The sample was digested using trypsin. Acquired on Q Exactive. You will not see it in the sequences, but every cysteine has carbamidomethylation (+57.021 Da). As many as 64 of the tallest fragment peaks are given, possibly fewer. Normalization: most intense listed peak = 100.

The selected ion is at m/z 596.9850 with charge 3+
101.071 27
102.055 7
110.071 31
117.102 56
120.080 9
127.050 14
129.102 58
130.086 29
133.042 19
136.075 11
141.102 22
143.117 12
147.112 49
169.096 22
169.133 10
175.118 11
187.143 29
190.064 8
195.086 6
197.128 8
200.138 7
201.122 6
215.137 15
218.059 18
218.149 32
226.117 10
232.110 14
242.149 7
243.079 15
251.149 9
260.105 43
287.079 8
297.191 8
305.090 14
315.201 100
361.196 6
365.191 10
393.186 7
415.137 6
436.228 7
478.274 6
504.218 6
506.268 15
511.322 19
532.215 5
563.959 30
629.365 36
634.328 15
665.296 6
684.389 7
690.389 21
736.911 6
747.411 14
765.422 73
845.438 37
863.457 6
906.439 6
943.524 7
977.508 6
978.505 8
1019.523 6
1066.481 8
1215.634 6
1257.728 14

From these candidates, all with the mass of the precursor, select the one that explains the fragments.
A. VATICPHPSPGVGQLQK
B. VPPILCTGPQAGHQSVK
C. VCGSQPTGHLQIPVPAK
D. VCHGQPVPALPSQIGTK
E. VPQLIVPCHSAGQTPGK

Candidate C.

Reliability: secure
Peak identities:
315.201	y3
765.422	y15++
129.102	y1-H2O
147.112	y1
260.105	b2
845.438	y16++
629.365	y12++
218.149	y2
110.071	H immonium
563.959	y16+++
130.086	y1-NH3
101.071	Q immonium
141.102	int(PA-CO)
169.096	int(PA)
511.322	y5
133.042	C(cam) immonium
218.059	int(CG)
506.268	int(PTGHL)
634.328	int(PTGHLQ)
305.090	int(CGS)
1257.728	y12
232.110	a2
226.117	int(QP)
169.133	int(PV-CO)
251.149	int(HL)
190.064	int(CG-CO)
287.079	int(CGS-H2O)
197.128	int(PV)
297.191	y3-H2O
200.138	y2-H2O
393.186	int(PTGH)
684.389	y13-H2O++
436.228	int(GHLQ)
242.149	int(LQ)
201.122	y2-NH3
504.218	a5
195.086	int(GH)
736.911	y14++
532.215	b5